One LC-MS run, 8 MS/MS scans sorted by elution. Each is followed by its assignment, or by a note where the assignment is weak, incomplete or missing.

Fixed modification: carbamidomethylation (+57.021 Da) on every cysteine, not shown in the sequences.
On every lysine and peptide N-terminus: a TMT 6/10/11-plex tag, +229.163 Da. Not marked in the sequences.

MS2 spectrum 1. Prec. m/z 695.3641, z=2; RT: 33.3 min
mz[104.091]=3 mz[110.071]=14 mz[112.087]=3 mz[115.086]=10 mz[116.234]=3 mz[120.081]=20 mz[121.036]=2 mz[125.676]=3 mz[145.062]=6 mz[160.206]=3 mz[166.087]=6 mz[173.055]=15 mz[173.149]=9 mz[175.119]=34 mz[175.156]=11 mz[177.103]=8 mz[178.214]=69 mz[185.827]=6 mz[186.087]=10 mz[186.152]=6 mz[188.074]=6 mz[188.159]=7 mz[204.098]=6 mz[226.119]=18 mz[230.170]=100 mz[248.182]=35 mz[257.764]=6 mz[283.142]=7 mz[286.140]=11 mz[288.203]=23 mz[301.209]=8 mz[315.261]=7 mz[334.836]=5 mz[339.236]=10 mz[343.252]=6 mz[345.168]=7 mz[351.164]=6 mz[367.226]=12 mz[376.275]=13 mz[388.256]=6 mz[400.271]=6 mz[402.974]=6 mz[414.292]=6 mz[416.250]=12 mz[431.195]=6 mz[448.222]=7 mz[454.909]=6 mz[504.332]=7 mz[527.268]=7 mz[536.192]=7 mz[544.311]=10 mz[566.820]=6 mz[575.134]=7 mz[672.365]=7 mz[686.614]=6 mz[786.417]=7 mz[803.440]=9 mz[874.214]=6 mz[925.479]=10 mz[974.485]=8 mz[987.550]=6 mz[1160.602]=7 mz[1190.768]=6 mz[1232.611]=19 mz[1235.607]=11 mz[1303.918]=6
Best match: WQQGGRPQGF - likely
Explained peaks: 166.087 is y1, 351.164 is y3, 448.222 is y4, 974.485 is y9, 416.250 is b1, 544.311 is b2, 672.365 is b3, 786.417 is b5, 431.195 is y4-NH3, 925.479 is b6-NH3, 388.256 is a1, 112.087 is imm R-NH3, 120.081 is imm F, 230.170 is cleaved tag

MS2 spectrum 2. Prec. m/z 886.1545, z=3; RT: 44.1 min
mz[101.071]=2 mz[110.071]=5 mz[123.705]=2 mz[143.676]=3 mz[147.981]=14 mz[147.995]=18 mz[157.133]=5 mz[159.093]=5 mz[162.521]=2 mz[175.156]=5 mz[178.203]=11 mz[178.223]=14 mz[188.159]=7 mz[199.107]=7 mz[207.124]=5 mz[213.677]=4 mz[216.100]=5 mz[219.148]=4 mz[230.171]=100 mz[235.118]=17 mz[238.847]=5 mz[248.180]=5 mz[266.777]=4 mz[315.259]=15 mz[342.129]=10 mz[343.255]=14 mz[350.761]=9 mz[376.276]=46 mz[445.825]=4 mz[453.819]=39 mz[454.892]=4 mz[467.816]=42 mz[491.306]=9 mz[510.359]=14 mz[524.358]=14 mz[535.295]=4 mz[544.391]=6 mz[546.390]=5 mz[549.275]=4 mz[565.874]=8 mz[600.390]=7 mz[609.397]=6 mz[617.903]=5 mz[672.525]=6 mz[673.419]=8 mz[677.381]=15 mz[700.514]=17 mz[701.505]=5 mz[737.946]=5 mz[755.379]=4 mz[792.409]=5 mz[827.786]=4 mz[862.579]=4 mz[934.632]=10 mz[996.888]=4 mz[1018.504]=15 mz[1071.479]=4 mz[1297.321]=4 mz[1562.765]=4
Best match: IKPHLM(ox)SQEVPEDWDK with an M+1 precursor - confident
Theoretical neutral mass: 2654.4347 Da; Matched intensity: 54%; Species: Mus musculus; Residues whose order the peaks leave open: P3-H4, M6-V10, P11-E12
Explained peaks: 376.276 is y1, 491.306 is y2, 677.381 is y3, 792.409 is y4, 1018.504 is y6, 343.255 is b1, 700.514 is b2, 350.761 is b2++, 934.632 is b4, 467.816 is b4++, 524.358 is b5++, 315.259 is a1, 672.525 is a2, 342.129 is int. PED, 101.071 is imm Q, 110.071 is imm H, 159.093 is imm W, 230.171 is cleaved tag

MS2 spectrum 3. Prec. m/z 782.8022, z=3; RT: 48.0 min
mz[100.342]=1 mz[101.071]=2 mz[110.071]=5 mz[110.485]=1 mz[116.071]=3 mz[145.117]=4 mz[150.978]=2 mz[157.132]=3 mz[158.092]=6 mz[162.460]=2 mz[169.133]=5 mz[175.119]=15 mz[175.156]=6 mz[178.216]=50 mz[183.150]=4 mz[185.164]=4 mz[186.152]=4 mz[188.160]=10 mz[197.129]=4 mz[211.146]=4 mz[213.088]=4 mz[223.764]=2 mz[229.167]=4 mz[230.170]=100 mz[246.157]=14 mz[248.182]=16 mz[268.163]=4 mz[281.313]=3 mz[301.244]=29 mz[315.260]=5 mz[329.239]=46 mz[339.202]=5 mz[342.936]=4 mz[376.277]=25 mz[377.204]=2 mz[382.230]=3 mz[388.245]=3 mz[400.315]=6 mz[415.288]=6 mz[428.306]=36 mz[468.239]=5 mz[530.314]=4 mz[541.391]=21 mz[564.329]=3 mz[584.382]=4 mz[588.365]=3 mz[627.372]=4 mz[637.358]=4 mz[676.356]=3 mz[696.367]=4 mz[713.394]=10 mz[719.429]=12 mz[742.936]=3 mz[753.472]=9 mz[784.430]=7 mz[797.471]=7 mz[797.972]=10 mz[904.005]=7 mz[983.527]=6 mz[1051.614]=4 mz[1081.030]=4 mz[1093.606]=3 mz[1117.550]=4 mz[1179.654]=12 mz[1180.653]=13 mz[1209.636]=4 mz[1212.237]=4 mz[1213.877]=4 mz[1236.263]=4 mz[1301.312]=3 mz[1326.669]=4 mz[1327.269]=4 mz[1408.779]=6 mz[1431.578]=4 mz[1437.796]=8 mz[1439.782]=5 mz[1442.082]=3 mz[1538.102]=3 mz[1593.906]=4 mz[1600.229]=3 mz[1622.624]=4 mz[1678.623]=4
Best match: VVLPN(deam)GKPVAQAPLQEAR - probable
Theoretical neutral mass: 2345.3837 Da; Matched intensity: 53%; Species: Mus musculus; Residues whose order the peaks leave open: P4-N5, G6-K7, P8-V9, A10-Q11, P13-E16
Explained peaks: 175.119 is y1, 246.157 is y2, 713.394 is y6, 784.430 is y7, 983.527 is y9, 1179.654 is y11, 797.471 is y13++, 329.239 is b1, 428.306 is b2, 541.391 is b3, 753.472 is b5, 584.382 is b7++, 158.092 is y1-NH3, 696.367 is y6-NH3, 301.244 is a1, 400.315 is a2, 339.202 is int. PLQ, 530.314 is int. N(deam)GK, 101.071 is imm Q, 230.170 is cleaved tag, 797.972 is y13++ isotope, 1180.653 is y11 isotope

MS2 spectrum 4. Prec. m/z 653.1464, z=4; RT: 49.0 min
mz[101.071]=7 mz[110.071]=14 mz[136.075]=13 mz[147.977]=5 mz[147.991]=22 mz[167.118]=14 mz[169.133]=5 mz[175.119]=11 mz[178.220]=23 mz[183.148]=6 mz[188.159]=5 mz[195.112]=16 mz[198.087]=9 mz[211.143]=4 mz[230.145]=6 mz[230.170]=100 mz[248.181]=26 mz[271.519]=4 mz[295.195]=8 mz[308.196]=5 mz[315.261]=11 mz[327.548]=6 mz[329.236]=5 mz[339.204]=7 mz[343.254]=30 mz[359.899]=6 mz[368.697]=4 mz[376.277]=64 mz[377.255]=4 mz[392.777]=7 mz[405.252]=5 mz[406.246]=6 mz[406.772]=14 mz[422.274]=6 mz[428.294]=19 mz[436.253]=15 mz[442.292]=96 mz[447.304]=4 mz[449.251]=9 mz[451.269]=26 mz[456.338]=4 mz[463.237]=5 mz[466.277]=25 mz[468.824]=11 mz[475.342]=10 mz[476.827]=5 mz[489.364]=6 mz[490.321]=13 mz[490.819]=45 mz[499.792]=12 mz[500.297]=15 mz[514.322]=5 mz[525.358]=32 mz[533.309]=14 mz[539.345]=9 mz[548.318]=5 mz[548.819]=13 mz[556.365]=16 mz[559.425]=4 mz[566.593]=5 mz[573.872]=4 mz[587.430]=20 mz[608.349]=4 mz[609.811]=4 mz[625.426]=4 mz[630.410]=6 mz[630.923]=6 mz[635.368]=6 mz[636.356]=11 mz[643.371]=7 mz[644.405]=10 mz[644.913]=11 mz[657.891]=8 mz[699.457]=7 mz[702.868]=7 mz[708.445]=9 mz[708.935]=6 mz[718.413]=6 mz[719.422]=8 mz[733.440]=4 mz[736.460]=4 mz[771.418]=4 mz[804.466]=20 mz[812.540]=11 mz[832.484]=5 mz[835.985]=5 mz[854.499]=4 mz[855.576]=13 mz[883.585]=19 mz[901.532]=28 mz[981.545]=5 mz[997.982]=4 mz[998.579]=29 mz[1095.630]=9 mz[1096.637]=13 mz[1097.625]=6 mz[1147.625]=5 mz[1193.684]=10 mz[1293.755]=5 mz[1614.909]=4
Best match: KPQAPPPLQPPPPPLQPPPR with an M+2 precursor - confident
Theoretical neutral mass: 2606.5466 Da; Matched intensity: 50%; Species: Mus musculus; Residues whose order the peaks leave open: P2-Q3, P7-L8, P14-Q16
Explained peaks: 175.119 is y1, 466.277 is y4, 804.466 is y7, 901.532 is y8, 451.269 is y8++, 998.579 is y9, 499.792 is y9++, 1095.630 is y10, 548.318 is y10++, 587.430 is b1, 812.540 is b3, 406.772 is b3++, 883.585 is b4, 442.292 is b4++, 490.819 is b5++, 539.345 is b6++, 644.405 is b8++, 708.445 is b9++, 449.251 is y4-NH3, 981.545 is y9-NH3, 559.425 is a1, 855.576 is a4, 308.196 is int. PPL, 339.204 is int. PLQ, 405.252 is int. PPPL, 436.253 is int. PPLQ, 533.309 is int. PPPLQ, 101.071 is imm Q, 230.170 is cleaved tag, 500.297 is y9++ isotope, 548.819 is y10++ isotope, 1096.637 is y10 isotope

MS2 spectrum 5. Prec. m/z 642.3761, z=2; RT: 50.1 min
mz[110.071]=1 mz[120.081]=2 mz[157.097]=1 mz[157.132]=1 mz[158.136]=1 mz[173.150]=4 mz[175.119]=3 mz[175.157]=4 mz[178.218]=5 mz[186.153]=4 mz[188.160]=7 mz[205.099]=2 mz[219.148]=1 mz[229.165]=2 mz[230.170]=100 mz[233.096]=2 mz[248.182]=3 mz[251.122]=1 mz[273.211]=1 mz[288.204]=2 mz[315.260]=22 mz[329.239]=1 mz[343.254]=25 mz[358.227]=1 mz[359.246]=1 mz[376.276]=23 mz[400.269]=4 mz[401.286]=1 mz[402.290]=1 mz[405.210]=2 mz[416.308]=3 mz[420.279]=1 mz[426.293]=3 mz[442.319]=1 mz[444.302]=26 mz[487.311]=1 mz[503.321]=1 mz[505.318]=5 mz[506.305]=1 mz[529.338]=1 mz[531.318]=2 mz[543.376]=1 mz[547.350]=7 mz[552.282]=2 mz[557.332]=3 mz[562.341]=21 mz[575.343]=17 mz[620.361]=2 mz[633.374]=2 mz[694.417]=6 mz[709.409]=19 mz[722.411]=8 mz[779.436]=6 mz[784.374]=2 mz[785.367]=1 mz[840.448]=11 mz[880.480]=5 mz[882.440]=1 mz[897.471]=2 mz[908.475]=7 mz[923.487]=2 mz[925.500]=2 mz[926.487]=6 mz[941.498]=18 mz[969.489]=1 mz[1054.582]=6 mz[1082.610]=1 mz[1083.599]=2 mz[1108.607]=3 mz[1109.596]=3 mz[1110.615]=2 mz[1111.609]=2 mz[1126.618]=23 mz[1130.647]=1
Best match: LTMFGEK - confident
Theoretical neutral mass: 1282.7361 Da; Matched intensity: 74%; Residues whose order the peaks leave open: none
Explained peaks: 376.276 is y1, 505.318 is y2, 562.341 is y3, 709.409 is y4, 840.448 is y5, 941.498 is y6, 343.254 is b1, 444.302 is b2, 575.343 is b3, 722.411 is b4, 779.436 is b5, 908.475 is b6, 359.246 is y1-NH3, 487.311 is y2-H2O, 923.487 is y6-H2O, 426.293 is b2-H2O, 557.332 is b3-H2O, 315.260 is a1, 416.308 is a2, 547.350 is a3, 694.417 is a4, 880.480 is a6, 633.374 is prec-H2O++, 205.099 is int. FG, 233.096 is int. TM, 120.081 is imm F, 230.170 is cleaved tag

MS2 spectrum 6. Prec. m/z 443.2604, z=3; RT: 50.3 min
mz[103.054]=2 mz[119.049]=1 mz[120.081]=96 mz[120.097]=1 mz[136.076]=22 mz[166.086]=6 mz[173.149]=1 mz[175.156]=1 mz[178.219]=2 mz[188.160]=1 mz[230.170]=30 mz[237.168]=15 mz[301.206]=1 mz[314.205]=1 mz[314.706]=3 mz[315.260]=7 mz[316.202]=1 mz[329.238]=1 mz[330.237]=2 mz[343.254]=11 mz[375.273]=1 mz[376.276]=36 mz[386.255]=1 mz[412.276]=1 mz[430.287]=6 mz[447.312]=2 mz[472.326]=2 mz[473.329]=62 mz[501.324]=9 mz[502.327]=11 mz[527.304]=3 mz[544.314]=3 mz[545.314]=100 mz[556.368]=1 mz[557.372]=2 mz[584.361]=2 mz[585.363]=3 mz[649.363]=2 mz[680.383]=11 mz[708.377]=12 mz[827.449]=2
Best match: LSDYFPK - confident
Theoretical neutral mass: 1326.7589 Da; Matched intensity: 86%; Species: Mus musculus; Residues whose order the peaks leave open: none
Explained peaks: 376.276 is y1, 473.329 is y2, 237.168 is y2++, 343.254 is b1, 430.287 is b2, 545.314 is b3, 708.377 is b4, 412.276 is b2-H2O, 527.304 is b3-H2O, 315.260 is a1, 680.383 is a4, 120.081 is imm F, 136.076 is imm Y, 230.170 is cleaved tag

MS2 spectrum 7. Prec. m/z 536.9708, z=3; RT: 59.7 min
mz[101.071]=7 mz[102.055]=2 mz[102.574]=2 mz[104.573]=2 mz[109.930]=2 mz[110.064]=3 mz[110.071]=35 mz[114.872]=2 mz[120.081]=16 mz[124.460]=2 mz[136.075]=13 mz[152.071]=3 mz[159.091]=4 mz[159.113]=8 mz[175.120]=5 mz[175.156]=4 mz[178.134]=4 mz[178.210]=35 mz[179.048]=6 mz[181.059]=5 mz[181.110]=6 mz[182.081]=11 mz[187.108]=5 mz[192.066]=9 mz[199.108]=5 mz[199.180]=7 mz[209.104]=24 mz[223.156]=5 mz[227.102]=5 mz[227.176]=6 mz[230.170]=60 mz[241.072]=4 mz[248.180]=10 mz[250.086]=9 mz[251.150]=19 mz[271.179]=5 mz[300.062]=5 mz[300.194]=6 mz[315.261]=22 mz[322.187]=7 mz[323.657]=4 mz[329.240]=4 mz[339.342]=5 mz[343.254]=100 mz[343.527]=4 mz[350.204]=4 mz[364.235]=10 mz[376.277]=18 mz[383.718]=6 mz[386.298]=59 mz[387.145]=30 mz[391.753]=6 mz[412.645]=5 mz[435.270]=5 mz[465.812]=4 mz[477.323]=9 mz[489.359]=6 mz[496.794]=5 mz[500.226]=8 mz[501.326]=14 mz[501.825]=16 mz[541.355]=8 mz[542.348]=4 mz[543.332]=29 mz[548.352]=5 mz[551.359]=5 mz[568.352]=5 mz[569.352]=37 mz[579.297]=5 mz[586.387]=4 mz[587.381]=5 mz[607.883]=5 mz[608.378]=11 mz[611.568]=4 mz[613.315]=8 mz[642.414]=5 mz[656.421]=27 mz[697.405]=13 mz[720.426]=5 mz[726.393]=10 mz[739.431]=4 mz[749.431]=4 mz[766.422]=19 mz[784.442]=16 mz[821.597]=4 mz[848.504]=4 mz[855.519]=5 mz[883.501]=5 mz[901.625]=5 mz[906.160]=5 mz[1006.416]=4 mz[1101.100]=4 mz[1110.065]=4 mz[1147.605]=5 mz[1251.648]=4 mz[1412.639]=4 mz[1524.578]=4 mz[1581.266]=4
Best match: IPEQSVLLLHAC - confident
Theoretical neutral mass: 1607.8908 Da; Matched intensity: 42%; Species: Mus musculus; Residues whose order the peaks leave open: P2-E3
Explained peaks: 179.048 is y1, 250.086 is y2, 387.145 is y3, 500.226 is y4, 613.315 is y5, 726.393 is y6, 343.254 is b1, 569.352 is b3, 697.405 is b4, 784.442 is b5, 883.501 is b6, 766.422 is b5-H2O, 315.261 is a1, 541.355 is a3, 855.519 is a6, 300.194 is int. SVL, 322.187 is int. LHA, 364.235 is int. LLH, 435.270 is int. LLHA, 101.071 is imm Q, 102.055 is imm E, 110.071 is imm H, 230.170 is cleaved tag

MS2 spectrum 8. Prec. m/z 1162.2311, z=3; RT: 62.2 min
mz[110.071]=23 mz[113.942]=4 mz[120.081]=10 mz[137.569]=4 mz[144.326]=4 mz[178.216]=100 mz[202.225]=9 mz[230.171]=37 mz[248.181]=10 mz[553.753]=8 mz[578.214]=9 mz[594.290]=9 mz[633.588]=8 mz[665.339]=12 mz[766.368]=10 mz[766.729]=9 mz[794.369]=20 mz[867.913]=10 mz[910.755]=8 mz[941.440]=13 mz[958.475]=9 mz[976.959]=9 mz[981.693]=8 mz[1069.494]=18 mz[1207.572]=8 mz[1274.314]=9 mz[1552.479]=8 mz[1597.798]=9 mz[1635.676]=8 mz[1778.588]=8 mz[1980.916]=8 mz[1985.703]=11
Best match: FCQEFQHYPAMGGVAPQALAVAASGP(ox)GSSFR with an M+1 precursor - possible
Explained peaks: 665.339 is b3, 794.369 is b4, 941.440 is b5, 1069.494 is b6, 976.959 is b15++, 110.071 is imm H, 120.081 is imm F, 230.171 is cleaved tag

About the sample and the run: Sample organism: Mus musculus. The sample: run type: fraction series; material: soleus muscle. Digestion: trypsin. Setup: LTQ Orbitrap Elite, HCD.